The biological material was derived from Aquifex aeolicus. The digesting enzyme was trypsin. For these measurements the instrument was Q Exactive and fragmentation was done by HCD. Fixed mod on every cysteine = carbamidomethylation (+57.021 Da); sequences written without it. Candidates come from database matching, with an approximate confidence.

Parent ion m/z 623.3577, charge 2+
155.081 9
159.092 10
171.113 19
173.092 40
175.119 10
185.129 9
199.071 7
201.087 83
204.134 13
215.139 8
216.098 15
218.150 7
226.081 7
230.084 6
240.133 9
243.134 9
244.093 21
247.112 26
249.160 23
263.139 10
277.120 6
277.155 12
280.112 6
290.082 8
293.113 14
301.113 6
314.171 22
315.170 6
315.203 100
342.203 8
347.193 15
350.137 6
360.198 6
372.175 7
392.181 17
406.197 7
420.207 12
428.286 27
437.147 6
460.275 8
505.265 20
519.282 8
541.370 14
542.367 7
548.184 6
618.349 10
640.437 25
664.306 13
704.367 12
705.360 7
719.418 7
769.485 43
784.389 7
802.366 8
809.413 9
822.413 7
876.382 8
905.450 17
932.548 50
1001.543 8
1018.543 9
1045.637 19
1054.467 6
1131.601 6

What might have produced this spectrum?
* AEIYEVILPAK: confident, 99%

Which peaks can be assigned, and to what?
[(173.092, "a2"), (201.087, "b2"), (215.139, "int EI-CO"), (218.150, "y2"), (243.134, "int EI"), (249.160, "int IY-CO"), (277.155, "int IY"), (293.113, "int YE"), (314.171, "b3"), (315.203, "y3"), (342.203, "int EVI"), (392.181, "int YEV"), (406.197, "int EIY"), (428.286, "y4"), (505.265, "int IYEV"), (541.370, "y5"), (640.437, "y6"), (769.485, "y7"), (932.548, "y8"), (1045.637, "y9")]

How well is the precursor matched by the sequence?
The theoretical value, m/z 623.3581, yields a relative error of -0.6 ppm.